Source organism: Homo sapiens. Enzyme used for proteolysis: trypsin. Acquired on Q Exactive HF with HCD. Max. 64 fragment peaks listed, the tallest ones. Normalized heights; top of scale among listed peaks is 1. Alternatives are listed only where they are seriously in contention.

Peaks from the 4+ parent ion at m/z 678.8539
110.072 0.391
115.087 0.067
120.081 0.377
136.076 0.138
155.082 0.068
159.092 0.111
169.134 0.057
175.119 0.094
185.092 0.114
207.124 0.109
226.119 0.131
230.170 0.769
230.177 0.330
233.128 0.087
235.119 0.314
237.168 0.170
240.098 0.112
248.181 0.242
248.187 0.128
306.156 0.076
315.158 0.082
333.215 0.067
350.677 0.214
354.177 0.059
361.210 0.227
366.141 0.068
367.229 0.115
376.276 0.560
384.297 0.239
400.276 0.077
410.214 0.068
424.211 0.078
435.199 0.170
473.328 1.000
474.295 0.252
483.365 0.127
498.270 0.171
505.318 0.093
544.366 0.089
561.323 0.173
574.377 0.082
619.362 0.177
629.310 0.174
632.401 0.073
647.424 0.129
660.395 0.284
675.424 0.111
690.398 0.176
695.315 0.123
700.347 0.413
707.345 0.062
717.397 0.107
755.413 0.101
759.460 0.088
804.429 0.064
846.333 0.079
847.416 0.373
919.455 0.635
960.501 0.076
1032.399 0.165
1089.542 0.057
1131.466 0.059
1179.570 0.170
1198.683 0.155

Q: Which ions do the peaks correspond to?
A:
ion	m/z
y1 +K(+229.16)	376.276
y2 +P	473.328
y2²⁺	237.168
y3 +T	574.377
y4 +T	675.424
b1 +(+229.16)-M	361.210
b2 +L	474.295
b4 +WG	717.397
b5 +S	804.429
b6 +D	919.455
b8 +PY	1179.570
b10²⁺ +PH	707.345
a1	333.215
int(PHA)	306.156
int(PQQ)	354.177
int(PHAE)	435.199
int(PYPHAE)	695.315
imm. H	110.072
imm. Y	136.076
imm. W	159.092
intact tag	230.170

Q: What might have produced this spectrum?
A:
  (+229.16)-MLWGSDPYPHAEPQQATTPK(+229.16) (99%)

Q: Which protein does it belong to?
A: Protein PRRC2C (PRRC2C, Q9Y520), residues 805 to 824.

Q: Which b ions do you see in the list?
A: b1, b2, b4, b5, b6, b8 and b10.

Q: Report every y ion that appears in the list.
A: y1, y2, y3 and y4.